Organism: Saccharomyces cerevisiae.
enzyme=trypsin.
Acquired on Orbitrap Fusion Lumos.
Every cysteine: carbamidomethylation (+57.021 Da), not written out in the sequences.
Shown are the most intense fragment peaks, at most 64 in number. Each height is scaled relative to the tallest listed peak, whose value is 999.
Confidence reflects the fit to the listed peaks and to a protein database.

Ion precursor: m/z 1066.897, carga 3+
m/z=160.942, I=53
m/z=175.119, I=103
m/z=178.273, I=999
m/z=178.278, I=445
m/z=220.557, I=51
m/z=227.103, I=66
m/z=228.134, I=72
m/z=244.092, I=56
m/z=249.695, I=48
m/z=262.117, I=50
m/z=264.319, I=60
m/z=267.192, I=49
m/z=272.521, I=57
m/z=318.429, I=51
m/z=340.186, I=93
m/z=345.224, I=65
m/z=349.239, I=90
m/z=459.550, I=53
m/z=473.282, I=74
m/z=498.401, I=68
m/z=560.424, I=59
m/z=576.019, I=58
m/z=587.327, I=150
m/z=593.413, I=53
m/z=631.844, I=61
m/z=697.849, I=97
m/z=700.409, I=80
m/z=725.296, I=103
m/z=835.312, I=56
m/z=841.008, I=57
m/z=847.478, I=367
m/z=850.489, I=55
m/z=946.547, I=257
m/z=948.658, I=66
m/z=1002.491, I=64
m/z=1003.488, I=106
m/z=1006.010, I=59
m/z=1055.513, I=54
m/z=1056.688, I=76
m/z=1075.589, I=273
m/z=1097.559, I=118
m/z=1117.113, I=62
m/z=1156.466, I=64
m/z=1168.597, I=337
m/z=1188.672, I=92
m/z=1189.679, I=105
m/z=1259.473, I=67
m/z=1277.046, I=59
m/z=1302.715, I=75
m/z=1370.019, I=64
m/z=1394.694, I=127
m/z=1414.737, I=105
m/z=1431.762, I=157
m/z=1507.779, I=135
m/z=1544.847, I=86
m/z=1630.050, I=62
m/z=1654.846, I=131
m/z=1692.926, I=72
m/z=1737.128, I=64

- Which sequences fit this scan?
  INLDILHDYAPELFIENLEVFINQIGR 99%

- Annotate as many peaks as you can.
  175.119: y1; 227.103: internal-PE; 228.134: b2; 244.092: internal-EN; 340.186: internal-PEL; 345.224: y3; 473.282: y4; 587.327: y5; 697.849: b12++; 700.409: y6; 847.478: y7; 946.547: y8; 1006.010: b17++; 1075.589: y9; 1097.559: b9; 1168.597: b10; 1188.672: y10; 1189.679: y10 isotope; 1302.715: y11; 1394.694: b12; 1414.737: y12-NH3; 1431.762: y12; 1507.779: b13; 1544.847: y13; 1654.846: b14

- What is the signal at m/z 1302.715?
  m/z 1302.715 is assigned as y11, that is, the last 11 residues (NLEVFINQIGR), charge 1+.

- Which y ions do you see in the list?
  y1, y3, y4, y5, y6, y7, y8, y9, y10, y11, y12 and y13.